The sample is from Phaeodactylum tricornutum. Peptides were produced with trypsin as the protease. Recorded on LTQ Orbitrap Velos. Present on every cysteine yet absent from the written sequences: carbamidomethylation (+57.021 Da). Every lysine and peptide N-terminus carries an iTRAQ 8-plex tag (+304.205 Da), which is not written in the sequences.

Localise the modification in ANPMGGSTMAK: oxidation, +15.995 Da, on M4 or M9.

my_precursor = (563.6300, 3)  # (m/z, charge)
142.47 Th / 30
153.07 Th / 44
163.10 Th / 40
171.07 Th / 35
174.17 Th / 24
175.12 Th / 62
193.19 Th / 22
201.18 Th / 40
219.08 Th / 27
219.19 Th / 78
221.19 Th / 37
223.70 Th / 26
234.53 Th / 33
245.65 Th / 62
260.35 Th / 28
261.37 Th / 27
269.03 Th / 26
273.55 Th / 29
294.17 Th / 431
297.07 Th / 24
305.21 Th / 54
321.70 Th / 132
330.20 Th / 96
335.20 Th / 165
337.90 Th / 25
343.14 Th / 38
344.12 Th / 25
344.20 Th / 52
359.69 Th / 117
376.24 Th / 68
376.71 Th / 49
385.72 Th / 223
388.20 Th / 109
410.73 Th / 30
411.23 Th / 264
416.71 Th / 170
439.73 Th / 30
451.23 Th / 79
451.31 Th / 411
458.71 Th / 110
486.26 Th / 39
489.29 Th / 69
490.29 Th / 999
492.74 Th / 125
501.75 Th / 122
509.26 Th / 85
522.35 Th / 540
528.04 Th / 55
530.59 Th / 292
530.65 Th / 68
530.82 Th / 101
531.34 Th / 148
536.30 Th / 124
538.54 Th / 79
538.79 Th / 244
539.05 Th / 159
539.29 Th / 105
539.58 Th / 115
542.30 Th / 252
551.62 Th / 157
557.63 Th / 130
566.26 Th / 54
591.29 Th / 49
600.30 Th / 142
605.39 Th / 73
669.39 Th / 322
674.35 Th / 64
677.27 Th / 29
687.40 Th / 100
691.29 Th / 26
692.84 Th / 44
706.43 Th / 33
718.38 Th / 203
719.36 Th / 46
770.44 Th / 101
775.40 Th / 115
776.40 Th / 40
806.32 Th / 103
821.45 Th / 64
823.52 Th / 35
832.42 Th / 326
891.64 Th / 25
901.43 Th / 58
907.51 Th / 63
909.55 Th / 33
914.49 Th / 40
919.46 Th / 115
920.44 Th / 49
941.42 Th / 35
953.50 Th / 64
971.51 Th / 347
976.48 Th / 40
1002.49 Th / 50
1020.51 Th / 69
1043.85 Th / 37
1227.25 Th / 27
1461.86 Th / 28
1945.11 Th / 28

Fits M9, not M4: y3 at 669.39, b6 at 832.42 and y7 at 971.51. The location is M9: ANPMGGSTM[Oxidation]AK.

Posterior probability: 90%
Identified fragments: 451.31 [y1], 522.35 [y2], 669.39 [y3], 335.20 [y3 2+], 770.44 [y4], 385.72 [y4 2+], 914.49 [y6], 971.51 [y7], 486.26 [y7 2+], 600.30 [y9 2+], 376.24 [b1], 490.29 [b2], 718.38 [b4], 775.40 [b5], 832.42 [b6], 919.46 [b7], 1020.51 [b8], 605.39 [y3-CH4SO], 706.43 [y4-CH4SO], 376.71 [y4-H2O 2+], 907.51 [y7-CH4SO], 953.50 [y7-H2O], 591.29 [y9-H2O 2+], 901.43 [b7-H2O], 1002.49 [b8-H2O], 542.30 [parent-CH4SO 3+], 557.63 [parent-H2O 3+], 219.08 [internal M[Oxidation]A], 343.14 [internal NPM], 305.21 [tag ion]